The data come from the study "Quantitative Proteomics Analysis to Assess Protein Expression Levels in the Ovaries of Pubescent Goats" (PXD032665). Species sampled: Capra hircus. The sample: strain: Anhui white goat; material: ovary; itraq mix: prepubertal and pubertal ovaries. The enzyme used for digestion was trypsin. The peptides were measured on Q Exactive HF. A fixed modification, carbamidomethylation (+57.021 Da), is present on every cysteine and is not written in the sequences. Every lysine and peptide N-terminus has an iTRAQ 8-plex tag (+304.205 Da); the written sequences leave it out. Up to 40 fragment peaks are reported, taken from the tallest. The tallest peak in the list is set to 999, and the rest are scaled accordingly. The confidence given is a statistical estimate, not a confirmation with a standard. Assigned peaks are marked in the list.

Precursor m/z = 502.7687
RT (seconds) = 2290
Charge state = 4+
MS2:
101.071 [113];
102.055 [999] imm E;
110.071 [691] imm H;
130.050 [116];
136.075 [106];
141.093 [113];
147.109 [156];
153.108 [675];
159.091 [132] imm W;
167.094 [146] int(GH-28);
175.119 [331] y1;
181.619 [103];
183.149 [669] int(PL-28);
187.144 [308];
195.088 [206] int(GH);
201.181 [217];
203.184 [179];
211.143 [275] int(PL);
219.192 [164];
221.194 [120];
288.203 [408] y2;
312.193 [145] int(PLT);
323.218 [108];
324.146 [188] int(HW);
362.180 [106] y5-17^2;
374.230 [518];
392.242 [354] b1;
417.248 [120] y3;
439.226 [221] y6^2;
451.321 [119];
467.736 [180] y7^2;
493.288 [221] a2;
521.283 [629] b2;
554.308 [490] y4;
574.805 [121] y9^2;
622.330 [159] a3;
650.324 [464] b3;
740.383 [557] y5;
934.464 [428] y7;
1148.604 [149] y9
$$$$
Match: SEEPLTLGHWHELR, probability 0.99
Modifications: only the fixed ones
Elemental formula: C83[13C]7H138N25[15N]O26
Precursor mass error: -1.2 ppm
Matched intensity: 73%
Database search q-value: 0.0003